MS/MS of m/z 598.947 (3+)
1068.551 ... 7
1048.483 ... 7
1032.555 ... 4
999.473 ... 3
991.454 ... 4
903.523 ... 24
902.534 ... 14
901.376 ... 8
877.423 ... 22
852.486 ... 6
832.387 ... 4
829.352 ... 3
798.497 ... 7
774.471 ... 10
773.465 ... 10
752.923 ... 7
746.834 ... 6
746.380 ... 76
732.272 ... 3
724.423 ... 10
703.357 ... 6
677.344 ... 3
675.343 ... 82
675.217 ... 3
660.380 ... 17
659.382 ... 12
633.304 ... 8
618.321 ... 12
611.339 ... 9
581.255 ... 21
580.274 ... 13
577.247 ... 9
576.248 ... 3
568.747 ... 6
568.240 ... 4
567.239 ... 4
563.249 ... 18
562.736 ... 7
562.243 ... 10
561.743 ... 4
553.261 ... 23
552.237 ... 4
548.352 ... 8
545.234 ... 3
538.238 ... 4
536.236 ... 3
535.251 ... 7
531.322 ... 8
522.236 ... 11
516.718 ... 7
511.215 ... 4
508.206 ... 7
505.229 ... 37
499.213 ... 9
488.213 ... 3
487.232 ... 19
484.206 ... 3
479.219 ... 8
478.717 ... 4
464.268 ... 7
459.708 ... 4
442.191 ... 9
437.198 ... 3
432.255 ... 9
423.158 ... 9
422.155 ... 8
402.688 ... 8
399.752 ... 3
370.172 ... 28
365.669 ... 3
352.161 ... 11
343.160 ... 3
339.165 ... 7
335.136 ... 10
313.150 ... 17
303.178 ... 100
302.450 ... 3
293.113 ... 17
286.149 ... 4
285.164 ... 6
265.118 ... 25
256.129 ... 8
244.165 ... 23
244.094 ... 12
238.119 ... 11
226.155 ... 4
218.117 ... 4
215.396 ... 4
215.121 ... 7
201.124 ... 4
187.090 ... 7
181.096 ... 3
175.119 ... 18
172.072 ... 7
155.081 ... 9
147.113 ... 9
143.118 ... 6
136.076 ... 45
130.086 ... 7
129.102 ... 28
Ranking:
  M[Oxidation]LFD[Dehydrated]KNGNMAGISDQR - moderate, 70%
Observed mass: 1793.819 Da
Marked peaks: y1 175.119, y2 303.178, y4 505.229, y5 618.321, y6 675.343, y7 746.380, y8 877.423, y9 991.454, y10 1048.483, b5 633.304, b7++ 402.688, b8++ 459.708, b14++ 746.834, y2-NH3 286.149, y4-H2O 487.232, y4-NH3 488.213, b6-NH3++ 365.669, b8-NH3 901.376, b9-NH3++ 516.718, b10-NH3++ 552.237

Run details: The analysed material came from Homo sapiens. Conditions of this sample: material: depleted plasma; treatment: adalimumab; clinical group: axial spondyloarthritis, non-responder. Protease for the digest: trypsin. MS used: Q Exactive HF.